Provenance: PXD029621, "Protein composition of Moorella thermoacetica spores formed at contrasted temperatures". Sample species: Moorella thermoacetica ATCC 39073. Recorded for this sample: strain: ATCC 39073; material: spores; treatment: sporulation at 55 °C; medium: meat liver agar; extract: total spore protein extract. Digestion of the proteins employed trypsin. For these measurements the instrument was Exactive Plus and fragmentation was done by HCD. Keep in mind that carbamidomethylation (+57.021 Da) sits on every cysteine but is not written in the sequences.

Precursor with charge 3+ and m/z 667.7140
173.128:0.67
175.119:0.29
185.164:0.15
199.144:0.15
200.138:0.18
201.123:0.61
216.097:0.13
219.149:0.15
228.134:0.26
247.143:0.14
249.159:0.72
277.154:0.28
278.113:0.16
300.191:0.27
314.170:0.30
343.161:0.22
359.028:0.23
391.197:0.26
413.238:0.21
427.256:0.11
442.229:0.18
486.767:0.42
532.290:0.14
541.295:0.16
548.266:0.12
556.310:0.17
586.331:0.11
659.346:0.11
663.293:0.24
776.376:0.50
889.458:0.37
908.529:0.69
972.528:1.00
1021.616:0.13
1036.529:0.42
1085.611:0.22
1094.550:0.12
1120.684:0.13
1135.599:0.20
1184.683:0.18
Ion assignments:
| m/z | ion |
|---|---|
| 175.12 | y1 +R |
| 532.29 | y4 +PM[+15.9949]I |
| 972.53 | y8 |
| 486.77 | y8(2+) |
| 1085.61 | y9 +I |
| 1184.68 | y10 +V |
| 277.15 | b2 +IY |
| 391.20 | b3 +N |
| 908.53 | y8-CH4SO |
| 1021.62 | y9-CH4SO |
| 1120.68 | y10-CH4SO |
| 249.16 | a2 |
| 314.17 | internal DVV |
| 343.16 | internal NLD |
| 413.24 | internal DVVV |
| 427.26 | internal LDVV |
| 442.23 | internal NLDV |
Plausible peptides:
1. IYNLDVVVIPTNKPM[+15.9949]IR 90%
Molecular formula: C91H153N23O25S; Theoretical neutral mass: 2000.1129 Da; Error: +3.6 ppm; Share of listed intensity explained: 49%; Cleavages seen: 7 of 16; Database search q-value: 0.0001; Precursor neutral mass: 2000.120 Da